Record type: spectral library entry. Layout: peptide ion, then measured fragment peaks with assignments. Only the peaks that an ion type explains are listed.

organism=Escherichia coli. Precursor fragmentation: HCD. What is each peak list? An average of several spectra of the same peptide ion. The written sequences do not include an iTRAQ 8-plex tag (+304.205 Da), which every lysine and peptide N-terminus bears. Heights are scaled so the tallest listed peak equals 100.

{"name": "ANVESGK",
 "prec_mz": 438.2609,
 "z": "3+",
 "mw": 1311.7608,
 "m_z": [595.373, 589.363, 561.370, 508.340, 490.293, 462.300, 451.318, 376.249, 305.211, 246.157, 102.056],
 "ab": [29, 19, 10, 35, 100, 11, 48, 46, 39, 26, 75],
 "assignment": ["y(3)", "b(3)", "a(3)", "y(2)", "b(2)", "a(2)", "y(1)", "b(1)", "cleaved tag", "y(2)-NH3²⁺", "immonium E"]}
Chance of being right: 99%

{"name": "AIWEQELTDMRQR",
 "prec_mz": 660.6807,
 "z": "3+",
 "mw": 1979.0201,
 "m_z": [1288.597, 919.480, 902.455, 804.455, 802.896, 789.367, 746.354, 590.322, 573.298, 489.334, 460.243, 376.248, 305.211, 295.665, 175.120, 159.093, 158.094, 104.054, 102.056, 101.072],
 "ab": [14, 15, 18, 14, 15, 22, 17, 24, 18, 67, 14, 100, 37, 93, 88, 92, 16, 24, 56, 40],
 "assignment": ["y(10)-NH3", "y(7)", "y(7)-NH3", "b(4)", "y(12)²⁺", "y(6)-NH3", "y(11)²⁺", "y(4)", "y(4)-NH3", "b(2)", "y(7)²⁺", "b(1)", "cleaved tag", "y(4)²⁺", "y(1)", "immonium W", "y(1)-NH3", "immonium M", "immonium E", "immonium Q"]}
Chance of being right: 99%